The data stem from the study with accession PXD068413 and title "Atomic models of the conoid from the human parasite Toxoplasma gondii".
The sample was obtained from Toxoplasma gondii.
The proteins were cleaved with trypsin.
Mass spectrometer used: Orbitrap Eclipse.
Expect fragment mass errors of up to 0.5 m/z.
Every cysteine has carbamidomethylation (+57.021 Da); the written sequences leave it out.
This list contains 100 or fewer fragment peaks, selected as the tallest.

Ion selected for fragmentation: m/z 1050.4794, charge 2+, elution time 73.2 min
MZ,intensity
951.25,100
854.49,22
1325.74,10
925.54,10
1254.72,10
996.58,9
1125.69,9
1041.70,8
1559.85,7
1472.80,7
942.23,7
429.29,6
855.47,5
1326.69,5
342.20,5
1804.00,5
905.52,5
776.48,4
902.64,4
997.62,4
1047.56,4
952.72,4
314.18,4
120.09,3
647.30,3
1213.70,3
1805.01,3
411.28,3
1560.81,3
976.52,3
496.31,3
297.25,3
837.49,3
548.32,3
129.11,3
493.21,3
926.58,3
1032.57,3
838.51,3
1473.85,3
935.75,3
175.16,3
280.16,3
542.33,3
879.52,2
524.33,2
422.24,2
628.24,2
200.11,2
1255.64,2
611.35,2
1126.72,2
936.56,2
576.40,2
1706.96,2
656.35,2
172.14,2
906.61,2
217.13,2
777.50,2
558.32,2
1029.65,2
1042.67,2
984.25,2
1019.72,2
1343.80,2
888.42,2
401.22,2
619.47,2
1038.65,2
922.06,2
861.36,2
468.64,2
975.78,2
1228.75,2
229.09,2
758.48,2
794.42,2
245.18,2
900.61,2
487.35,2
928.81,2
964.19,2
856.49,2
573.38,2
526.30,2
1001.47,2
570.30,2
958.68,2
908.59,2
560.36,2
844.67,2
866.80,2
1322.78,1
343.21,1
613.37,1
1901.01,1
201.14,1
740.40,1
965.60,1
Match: QAPPFSFAEEAAPTYASCR
Posterior probability: 99%
Modified residues: only the fixed ones
Molecular formula: C93H134N24O30S
Calculated monoisotopic mass: 2098.9418 Da
Precursor mass error: +1.1 ppm
Backbone bonds with an ion: 16 of 18
Observed mass: 2098.944 Da
What each peak is:
175.16	y1 +R
422.24	y3 +SC
493.21	y4 +A
656.35	y5 +Y
854.49	y7 +PT
925.54	y8 +A
996.58	y9 +A
1125.69	y10 +E
1254.72	y11 +E
1325.74	y12 +A
1472.80	y13 +F
1559.85	y14 +S
1706.96	y15 +F
1804.00	y16 +P
902.64	y16++
951.25	y17++ +P
200.11	b2 +QA
297.25	b3 +P
1343.80	b13
837.49	y7-NH3
280.16	b3-NH3
524.33	b5-NH3
611.35	b6-NH3
1228.75	b12-H2O
172.14	a2
1041.70	precursor-H2O++
120.09	imm. F
855.47	y7 isotope
926.58	y8 isotope
997.62	y9 isotope
1126.72	y10 isotope
1255.64	y11 isotope
1473.85	y13 isotope
1560.81	y14 isotope
1805.01	y16 isotope